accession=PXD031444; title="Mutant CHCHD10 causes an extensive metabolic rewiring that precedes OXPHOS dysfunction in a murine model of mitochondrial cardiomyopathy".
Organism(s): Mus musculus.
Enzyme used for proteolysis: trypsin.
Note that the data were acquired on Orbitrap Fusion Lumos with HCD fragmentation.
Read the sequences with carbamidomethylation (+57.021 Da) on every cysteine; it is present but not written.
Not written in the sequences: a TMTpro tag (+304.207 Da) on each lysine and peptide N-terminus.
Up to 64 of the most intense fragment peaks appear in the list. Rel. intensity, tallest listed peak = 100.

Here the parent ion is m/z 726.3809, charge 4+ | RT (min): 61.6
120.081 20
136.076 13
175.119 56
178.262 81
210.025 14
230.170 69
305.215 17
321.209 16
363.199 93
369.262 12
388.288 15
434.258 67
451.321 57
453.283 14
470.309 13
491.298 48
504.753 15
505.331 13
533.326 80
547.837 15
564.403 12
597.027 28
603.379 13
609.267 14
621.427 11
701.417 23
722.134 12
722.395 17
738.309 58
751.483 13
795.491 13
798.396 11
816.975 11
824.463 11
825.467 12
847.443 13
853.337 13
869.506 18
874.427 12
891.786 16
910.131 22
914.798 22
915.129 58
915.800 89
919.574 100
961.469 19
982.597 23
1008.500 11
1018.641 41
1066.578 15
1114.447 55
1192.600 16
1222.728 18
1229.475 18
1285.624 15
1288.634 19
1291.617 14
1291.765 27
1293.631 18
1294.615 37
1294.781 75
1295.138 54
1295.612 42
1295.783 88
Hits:
#1 KEDIFKDNFDEMDTSR: very strong, 99%
PTMs: only the fixed ones; Monoisotopic mass: 2901.5000 Da; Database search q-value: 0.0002; Source protein: Tubulin gamma-1 chain (Tubg1, P83887); Location: 410-425; Measured neutral mass: 2901.494 Da
Fragment ions: 120.081 immonium F, 175.119 y1+, 305.215 intact tag, 363.199 y3+, 369.262 b1++, 491.298 b3++, 547.837 b4++, 597.027 b7+++, 609.267 y5+, 738.309 y6+, 847.443 b13+++, 853.337 y7+, 910.131 b15+++, 961.469 y13++, 1114.447 y9+, 1229.475 y10+